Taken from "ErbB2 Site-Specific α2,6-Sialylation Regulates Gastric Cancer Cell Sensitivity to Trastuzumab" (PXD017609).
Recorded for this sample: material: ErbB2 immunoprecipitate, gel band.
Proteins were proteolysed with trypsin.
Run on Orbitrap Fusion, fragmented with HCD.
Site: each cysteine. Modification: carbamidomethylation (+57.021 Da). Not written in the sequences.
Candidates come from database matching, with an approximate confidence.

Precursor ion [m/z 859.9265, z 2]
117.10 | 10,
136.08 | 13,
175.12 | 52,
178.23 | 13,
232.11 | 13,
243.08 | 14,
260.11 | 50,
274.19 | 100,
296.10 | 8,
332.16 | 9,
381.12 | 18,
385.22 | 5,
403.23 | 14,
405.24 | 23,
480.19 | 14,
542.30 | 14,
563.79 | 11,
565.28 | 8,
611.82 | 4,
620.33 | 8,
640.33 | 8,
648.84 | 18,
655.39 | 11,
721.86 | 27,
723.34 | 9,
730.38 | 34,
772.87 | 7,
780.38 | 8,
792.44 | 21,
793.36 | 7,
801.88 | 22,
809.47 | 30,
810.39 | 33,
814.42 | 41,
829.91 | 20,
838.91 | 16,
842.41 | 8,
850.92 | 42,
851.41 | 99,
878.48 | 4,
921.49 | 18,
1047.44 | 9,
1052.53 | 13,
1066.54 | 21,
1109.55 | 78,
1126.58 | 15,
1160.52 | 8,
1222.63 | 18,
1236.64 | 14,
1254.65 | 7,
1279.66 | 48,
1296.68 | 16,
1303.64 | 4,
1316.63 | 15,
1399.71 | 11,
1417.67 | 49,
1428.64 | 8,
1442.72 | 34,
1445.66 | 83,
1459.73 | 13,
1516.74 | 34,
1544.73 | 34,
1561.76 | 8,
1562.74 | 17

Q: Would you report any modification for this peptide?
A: No modification to report.

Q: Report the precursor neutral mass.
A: The expression (m/z − 1.00728) × 2 evaluates to 1717.838 Da.

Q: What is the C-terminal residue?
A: Arginine [R].

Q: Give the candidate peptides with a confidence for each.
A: VCYGLGMEHLREVR [almost certain]

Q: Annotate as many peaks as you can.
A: 175.12 (y1) | 274.19 (y2) | 403.23 (y3) | 809.47 (y6) | 1126.58 (y9) | 563.79 (y9^2+) | 620.33 (y10^2+) | 1296.68 (y11) | 648.84 (y11^2+) | 730.38 (y12^2+) | 810.39 (y13^2+) | 260.11 (b2) | 480.19 (b4) | 1047.44 (b9) | 1160.52 (b10) | 1316.63 (b11) | 1445.66 (b12) | 723.34 (b12^2+) | 1544.73 (b13) | 772.87 (b13^2+) | 385.22 (y3-18) | 542.30 (y4-17) | 655.39 (y5-17) | 792.44 (y6-17) | 921.49 (y7-17) | 1052.53 (y8-17) | 1109.55 (y9-17) | 1222.63 (y10-17) | 611.82 (y10-17^2+) | 1279.66 (y11-17) | 640.33 (y11-17^2+) | 1442.72 (y12-17) | 721.86 (y12-17^2+) | 801.88 (y13-17^2+) | 1428.64 (b12-17) | 232.11 (a2) | 1417.67 (a12) | 1516.74 (a13) | 850.92 (precursor-18^2+) | 851.41 (precursor-17^2+) | 381.12 (internal CYG) | 136.08 (Y immonium)